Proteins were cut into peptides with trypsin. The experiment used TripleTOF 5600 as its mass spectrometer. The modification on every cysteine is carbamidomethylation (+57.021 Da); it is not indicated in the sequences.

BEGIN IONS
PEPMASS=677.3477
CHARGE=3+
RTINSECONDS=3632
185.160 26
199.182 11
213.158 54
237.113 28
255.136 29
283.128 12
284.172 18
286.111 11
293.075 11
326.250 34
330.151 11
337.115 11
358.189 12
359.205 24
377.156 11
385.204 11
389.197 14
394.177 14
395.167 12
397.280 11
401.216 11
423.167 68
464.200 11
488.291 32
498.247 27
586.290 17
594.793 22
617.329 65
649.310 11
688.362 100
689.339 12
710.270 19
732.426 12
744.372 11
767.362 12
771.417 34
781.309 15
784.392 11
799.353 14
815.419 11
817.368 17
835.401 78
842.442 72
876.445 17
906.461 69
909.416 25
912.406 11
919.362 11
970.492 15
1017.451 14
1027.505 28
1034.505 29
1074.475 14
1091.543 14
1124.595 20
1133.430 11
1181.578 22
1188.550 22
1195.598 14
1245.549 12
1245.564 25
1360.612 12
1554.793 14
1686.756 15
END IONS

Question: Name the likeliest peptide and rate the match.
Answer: IVIATDGDGPGQAM[+15.9949]AEEIAR (99%)

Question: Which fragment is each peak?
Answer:
y4 488.291
y5 617.329
y6 688.362
y7 835.401
y9 1034.505
y11 1188.550
y11++ 594.793
y12 1245.564
y13 1360.612
y16++ 817.368
y18++ 909.416
b2 213.158
b4 397.280
b9 842.442
b13 1195.598
y9-CH4SO 970.492
y9-NH3 1017.451
y10-NH3 1074.475
y17-H2O 1686.756